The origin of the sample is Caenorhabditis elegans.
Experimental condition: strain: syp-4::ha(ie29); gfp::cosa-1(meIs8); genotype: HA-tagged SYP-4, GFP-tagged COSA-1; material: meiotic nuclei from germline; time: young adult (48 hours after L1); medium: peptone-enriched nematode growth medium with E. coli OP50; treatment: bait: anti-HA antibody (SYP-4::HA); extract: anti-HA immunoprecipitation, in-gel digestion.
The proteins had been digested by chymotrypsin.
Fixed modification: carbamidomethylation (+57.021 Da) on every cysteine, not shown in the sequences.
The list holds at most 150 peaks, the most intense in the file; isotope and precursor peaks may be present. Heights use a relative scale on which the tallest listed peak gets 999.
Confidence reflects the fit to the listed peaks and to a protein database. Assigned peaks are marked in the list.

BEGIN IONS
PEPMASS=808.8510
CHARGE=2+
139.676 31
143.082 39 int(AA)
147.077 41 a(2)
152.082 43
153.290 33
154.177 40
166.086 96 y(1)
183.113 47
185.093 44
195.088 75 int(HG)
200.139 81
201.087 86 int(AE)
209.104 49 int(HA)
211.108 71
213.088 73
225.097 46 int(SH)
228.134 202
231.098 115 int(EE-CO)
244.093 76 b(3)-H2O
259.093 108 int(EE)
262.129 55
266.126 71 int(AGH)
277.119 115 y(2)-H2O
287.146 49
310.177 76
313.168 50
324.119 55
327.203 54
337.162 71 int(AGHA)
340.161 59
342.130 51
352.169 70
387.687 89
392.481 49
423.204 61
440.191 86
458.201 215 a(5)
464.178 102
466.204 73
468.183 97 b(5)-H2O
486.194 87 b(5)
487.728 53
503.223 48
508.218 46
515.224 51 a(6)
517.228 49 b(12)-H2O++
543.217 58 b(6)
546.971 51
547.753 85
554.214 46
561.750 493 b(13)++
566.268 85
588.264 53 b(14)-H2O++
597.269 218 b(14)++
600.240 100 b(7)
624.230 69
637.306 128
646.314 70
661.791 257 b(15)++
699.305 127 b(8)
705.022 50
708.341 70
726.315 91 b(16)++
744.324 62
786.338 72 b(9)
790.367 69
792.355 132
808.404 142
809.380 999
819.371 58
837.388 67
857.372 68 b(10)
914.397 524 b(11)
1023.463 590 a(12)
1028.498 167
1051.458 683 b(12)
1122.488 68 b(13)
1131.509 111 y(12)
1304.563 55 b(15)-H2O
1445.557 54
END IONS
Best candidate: SSSSHGGVSAGHAAEEF, secure
Mods: none
Chemical formula: C66H97N21O27
Precursor error: +0.7 ppm
Share of listed intensity explained: 55%
Organism: Caenorhabditis elegans
Peptide ends: one end was not made by the enzyme
Residues the ladder does not order: S1-H5